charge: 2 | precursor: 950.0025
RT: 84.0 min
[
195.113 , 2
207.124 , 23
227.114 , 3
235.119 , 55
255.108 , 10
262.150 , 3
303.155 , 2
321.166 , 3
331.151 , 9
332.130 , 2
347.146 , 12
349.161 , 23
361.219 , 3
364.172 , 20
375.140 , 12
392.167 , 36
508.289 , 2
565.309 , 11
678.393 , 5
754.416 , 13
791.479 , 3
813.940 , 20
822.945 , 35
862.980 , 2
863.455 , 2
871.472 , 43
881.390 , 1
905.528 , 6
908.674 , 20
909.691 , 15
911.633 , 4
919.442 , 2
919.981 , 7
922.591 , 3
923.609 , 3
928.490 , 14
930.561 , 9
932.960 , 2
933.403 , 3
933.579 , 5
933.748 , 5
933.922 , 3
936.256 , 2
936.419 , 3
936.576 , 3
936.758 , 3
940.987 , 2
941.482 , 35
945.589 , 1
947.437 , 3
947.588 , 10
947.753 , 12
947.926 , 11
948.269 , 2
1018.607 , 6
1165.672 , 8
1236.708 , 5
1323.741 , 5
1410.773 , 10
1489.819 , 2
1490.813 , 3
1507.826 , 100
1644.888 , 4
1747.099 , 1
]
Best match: (+43.01)-NPHPSSAFLNLIGFVSR
Assignment confidence: high, 90%
Molecular formula: C86H131N25O24 | Protein: Biliverdin reductase A (BLVRA, P53004) | Neutral mass: 1897.990 Da
Fragment matches:
[
195.113 , 2 [none]
207.124 , 23 [int(PH-CO)]
227.114 , 3 [a2]
235.119 , 55 [int(PH)]
255.108 , 10 [b2]
262.150 , 3 [y2]
303.155 , 2 [none]
321.166 , 3 [none]
331.151 , 9 [none]
332.130 , 2 [none]
347.146 , 12 [none]
349.161 , 23 [none]
361.219 , 3 [y3]
364.172 , 20 [a3]
375.140 , 12 [b3-NH3]
392.167 , 36 [b3]
508.289 , 2 [y4]
565.309 , 11 [y5]
678.393 , 5 [y6]
754.416 , 13 [y14^2]
791.479 , 3 [y7]
813.940 , 20 [y15-H2O^2]
822.945 , 35 [y15^2]
862.980 , 2 [none]
863.455 , 2 [none]
871.472 , 43 [y16^2]
881.390 , 1 [b8]
905.528 , 6 [y8]
908.674 , 20 [none]
909.691 , 15 [none]
911.633 , 4 [none]
919.442 , 2 [none]
919.981 , 7 [none]
922.591 , 3 [none]
923.609 , 3 [none]
928.490 , 14 [none]
930.561 , 9 [none]
932.960 , 2 [none]
933.403 , 3 [none]
933.579 , 5 [none]
933.748 , 5 [none]
933.922 , 3 [none]
936.256 , 2 [none]
936.419 , 3 [none]
936.576 , 3 [none]
936.758 , 3 [none]
940.987 , 2 [prec-H2O^2]
941.482 , 35 [prec-NH3^2]
945.589 , 1 [none]
947.437 , 3 [none]
947.588 , 10 [none]
947.753 , 12 [none]
947.926 , 11 [none]
948.269 , 2 [none]
1018.607 , 6 [y9]
1165.672 , 8 [y10]
1236.708 , 5 [y11]
1323.741 , 5 [y12]
1410.773 , 10 [y13]
1489.819 , 2 [y14-H2O]
1490.813 , 3 [y14-H2O isotope]
1507.826 , 100 [y14]
1644.888 , 4 [y15]
1747.099 , 1 [none]
]

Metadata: The sample was sourced from Homo sapiens. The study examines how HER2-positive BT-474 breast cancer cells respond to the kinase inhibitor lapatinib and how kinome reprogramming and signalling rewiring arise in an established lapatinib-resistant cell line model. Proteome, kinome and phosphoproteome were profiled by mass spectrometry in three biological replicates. Conditions of this sample: strain: BT-474; material: cultured breast cancer cells; extract: full proteome, hydrophilic strong anion exchange fractionation; fraction: 2. Proteolysis: trypsin. Frag. method: HCD.